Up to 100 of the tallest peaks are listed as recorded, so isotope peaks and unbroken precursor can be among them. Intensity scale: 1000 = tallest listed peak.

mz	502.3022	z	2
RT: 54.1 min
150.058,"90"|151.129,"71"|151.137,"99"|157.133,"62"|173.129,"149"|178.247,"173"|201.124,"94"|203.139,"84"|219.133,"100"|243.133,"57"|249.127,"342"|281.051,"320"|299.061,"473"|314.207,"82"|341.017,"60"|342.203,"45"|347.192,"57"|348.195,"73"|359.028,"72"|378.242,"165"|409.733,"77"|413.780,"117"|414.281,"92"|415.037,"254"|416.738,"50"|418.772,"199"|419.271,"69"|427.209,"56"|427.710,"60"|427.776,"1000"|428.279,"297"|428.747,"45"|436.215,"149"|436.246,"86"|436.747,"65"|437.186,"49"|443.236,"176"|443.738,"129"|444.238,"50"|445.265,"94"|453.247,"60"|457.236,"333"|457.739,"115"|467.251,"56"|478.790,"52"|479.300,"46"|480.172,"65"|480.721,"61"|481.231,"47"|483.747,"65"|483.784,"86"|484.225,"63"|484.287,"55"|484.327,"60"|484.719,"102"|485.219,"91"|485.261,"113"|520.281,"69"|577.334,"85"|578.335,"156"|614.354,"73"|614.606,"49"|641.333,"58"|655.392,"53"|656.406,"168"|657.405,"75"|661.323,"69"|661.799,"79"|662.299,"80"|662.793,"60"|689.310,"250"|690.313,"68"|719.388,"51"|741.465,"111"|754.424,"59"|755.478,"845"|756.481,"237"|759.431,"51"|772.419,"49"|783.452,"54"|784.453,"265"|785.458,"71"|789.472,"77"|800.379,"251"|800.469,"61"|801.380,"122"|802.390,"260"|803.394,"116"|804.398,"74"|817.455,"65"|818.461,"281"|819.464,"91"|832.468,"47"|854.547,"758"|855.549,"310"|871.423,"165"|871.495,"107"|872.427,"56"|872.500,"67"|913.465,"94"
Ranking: {"TRLITAVVM": "98%"}
Elemental formula: C44H82N12O12S | Mass error: +0.3 ppm | Backbone bonds with an ion: 4 of 8 | Source protein: Protein transport protein Sec31A (SEC31A, O94979) | Protein positions: 626-634 | Species: Homo sapiens | Observed mass: 1002.590 Da
Annotation: 150.058 y(1), 249.127 y(2), 348.195 y(3), 378.242 b(7) 2+, 418.772 b(8)-H2O 2+, 419.271 b(8)-H2O 2+ M+1, 427.776 b(8) 2+, 428.279 b(8) 2+ M+1, 484.327 b(4), 520.281 y(5), 656.406 b(6), 657.405 b(6) M+1, 755.478 b(7), 756.481 b(7) M+1, 854.547 b(8), 855.549 b(8) M+1

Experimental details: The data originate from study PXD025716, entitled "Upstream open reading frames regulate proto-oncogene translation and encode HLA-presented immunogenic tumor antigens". The sample was sourced from Homo sapiens. Immunopeptidome study searching for HLA class I ligands derived from upstream open reading frames (uORFs) in malignant and benign tissues to find tumor-associated antigens. This deposit holds only benign CD34-enriched hematopoietic progenitor cells from five donors, each measured in 3 to 5 technical replicate injections. The sample: material: CD34-enriched hematopoietic progenitor cells from mobilized blood; clinical group: benign (no hematological malignancy); extract: HLA class I peptides (W6/32 immunoaffinity); method: nano-LC-MS/MS, Orbitrap Fusion Lumos, CID, positive. The spectra come from peptides that were not subjected to protease digestion. Precursor fragmentation: CID.